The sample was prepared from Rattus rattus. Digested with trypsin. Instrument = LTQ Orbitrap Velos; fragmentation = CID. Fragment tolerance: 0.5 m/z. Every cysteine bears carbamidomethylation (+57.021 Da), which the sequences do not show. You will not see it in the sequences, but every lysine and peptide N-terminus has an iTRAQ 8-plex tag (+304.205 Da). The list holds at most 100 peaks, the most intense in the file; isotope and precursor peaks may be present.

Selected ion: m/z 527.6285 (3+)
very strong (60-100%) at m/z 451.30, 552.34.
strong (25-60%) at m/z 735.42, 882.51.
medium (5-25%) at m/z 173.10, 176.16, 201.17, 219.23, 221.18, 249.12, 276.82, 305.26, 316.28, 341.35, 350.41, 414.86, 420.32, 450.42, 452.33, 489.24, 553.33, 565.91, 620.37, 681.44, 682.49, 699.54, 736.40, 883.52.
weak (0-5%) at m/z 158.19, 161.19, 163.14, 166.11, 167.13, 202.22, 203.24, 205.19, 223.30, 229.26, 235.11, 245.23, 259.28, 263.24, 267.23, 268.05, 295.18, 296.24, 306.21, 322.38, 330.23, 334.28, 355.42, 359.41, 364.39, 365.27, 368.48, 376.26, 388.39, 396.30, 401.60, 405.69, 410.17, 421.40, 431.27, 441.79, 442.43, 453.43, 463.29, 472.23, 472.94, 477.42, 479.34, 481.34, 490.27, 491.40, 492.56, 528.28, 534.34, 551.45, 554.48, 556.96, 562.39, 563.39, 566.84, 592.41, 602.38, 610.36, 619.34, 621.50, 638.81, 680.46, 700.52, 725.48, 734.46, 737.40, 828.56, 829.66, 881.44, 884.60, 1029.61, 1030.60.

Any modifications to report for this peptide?
Modifications to report: none.

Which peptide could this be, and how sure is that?
DSLDFFTK
Certainty: 0.99
Lower-ranked matches: -

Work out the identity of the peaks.
y2^2	276.82
y4-H2O^2	414.86
b1	420.32
b1 13C	421.40
y1	451.30
y1 13C	452.33
y2-H2O	534.34
y2	552.34
y2 13C	553.33
b7^2	565.91
b3-H2O	602.38
b3	620.37
b3 13C	621.50
y3-H2O	681.44
y3	699.54
y3 13C	700.52
b4	735.42
b4 13C	736.40
y4-H2O	828.56
y4-H2O 13C	829.66
b5	882.51
b5 13C	883.52
b6	1029.61
b6 13C	1030.60

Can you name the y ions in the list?
y1, y2 and y3.

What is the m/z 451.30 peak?
The peak at m/z 451.30 is assigned to y1, which represents the last residue (K), charge 1+.